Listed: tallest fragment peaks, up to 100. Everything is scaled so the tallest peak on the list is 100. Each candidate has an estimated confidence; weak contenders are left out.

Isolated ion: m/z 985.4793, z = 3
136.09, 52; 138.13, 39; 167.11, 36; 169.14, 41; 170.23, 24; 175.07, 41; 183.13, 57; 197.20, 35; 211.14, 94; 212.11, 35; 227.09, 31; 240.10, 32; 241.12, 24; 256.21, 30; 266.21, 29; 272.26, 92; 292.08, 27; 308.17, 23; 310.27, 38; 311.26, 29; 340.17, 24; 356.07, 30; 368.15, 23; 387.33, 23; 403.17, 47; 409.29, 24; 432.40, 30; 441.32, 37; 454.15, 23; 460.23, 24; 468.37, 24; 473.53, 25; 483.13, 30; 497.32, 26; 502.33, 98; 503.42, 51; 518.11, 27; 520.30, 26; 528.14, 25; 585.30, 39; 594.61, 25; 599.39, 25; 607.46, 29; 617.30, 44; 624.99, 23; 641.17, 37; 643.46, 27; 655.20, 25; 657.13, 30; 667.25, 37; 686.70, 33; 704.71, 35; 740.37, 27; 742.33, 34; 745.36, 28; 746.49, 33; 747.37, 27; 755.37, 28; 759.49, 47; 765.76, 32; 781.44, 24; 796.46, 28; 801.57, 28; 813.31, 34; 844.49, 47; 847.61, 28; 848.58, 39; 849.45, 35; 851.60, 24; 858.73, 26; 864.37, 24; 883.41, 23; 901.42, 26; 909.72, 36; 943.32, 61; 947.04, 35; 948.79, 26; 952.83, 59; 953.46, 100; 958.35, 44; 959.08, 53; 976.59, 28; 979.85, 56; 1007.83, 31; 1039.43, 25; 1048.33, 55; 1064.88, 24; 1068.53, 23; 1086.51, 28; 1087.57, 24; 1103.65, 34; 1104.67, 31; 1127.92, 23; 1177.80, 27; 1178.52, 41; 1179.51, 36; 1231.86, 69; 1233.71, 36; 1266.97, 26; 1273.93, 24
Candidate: no peptide assigned

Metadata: The sample was sourced from Mus musculus. Instrument: Orbitrap Fusion Lumos. Expect fragment mass errors of up to 0.5 m/z.